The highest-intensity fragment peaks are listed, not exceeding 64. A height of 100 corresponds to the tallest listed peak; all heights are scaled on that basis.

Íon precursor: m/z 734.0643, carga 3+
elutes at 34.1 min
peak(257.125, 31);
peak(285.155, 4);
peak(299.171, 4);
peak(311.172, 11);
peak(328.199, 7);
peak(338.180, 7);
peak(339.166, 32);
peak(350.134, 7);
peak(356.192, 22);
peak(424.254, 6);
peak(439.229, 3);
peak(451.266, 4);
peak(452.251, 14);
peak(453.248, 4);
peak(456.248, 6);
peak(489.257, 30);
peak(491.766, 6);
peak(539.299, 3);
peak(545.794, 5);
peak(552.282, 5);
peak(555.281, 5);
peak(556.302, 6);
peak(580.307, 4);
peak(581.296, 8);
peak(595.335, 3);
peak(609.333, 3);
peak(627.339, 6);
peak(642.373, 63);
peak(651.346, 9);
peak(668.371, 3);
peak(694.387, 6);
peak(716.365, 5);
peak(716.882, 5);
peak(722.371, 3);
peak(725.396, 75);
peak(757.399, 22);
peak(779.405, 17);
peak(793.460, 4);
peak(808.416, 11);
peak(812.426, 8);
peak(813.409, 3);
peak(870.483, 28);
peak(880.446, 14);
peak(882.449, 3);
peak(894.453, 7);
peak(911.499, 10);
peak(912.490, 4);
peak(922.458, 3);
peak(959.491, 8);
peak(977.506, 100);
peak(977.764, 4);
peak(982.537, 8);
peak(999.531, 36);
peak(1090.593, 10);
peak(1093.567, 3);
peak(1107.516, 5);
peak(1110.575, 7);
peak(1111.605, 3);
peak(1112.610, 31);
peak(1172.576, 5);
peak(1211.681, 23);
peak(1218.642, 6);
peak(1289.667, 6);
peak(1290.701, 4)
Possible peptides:
1. GAGAVSLAANVAQLPTGAVETFR [0.95]
Precursor mass error: +2.9 ppm
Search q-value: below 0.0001
Protein: Uncharacterized protein (MXAN_1177, Q1DD36)
Residues: 102-124
Protein's organism: Myxococcus xanthus
Observed mass: 2199.171 Da
Order not shown by the fragments: G1-A4, S6-L7, A9-N10, E20-R23
Peaks accounted for: 552.282 y4+ | 651.346 y5+ | 722.371 y6+ | 779.405 y7+ | 880.446 y8+ | 977.506 y9+ | 489.257 y9++ | 1090.593 y10+ | 545.794 y10++ | 1218.642 y11+ | 1289.667 y12+ | 257.125 b4+ | 356.192 b5+ | 556.302 b7+ | 627.339 b8+ | 812.426 b10+ | 911.499 b11+ | 982.537 b12+ | 1110.575 b13+ | 959.491 y9-H2O+ | 870.483 y17-H2O++ | 999.531 y20-NH3++ | 338.180 b5-H2O+ | 609.333 b8-H2O+ | 894.453 b11-NH3+ | 1093.567 b13-NH3+ | 328.199 a5+ | 285.155 ANV internal | 299.171 VAQ internal | 555.281 PTGAVE internal

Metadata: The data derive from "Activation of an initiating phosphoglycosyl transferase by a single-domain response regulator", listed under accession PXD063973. Taxonomy: Myxococcus xanthus DK 1622. Recorded for this sample: strain: DK1622 background; material: cells. Peptides were produced with trypsin as the protease. Acquisition: HCD on Orbitrap Exploris 480.